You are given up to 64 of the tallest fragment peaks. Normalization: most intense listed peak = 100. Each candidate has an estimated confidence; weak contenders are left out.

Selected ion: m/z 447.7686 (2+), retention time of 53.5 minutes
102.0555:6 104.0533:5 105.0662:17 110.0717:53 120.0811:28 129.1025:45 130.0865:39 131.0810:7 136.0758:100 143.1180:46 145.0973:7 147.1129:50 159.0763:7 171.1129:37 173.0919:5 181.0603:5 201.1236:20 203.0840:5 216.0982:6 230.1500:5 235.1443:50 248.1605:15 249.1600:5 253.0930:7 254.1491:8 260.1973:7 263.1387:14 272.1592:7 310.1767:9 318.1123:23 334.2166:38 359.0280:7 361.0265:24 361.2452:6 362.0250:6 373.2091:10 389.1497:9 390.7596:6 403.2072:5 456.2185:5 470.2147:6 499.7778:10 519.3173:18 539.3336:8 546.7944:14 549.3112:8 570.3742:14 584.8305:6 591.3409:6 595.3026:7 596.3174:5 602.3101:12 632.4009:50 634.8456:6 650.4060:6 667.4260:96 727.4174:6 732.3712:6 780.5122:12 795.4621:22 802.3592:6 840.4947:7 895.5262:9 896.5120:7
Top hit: VYLSAITK, 99%
Chemical formula: C42H71N9O12
Calculated monoisotopic mass: 893.5222 Da
Error: +0.5 ppm
Cleavages seen: 6 of 7
Species: Mus musculus
Order taken from the database: S4-A5
Ions assigned: 129.1025 y1-H2O | 130.0865 y1-NH3 | 136.0758 imm(Y) | 147.1129 y1 | 230.1500 y2-H2O | 235.1443 a2 | 248.1605 y2 | 254.1491 LSA-H2O internal | 263.1387 b2 | 272.1592 LSA internal | 361.2452 y3 | 373.2091 SAIT internal | 519.3173 y5 | 632.4009 y6 | 795.4621 y7

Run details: The material is from Mus musculus. The peptides come from proteins digested with trypsin. Setup: Q Exactive HF, HCD.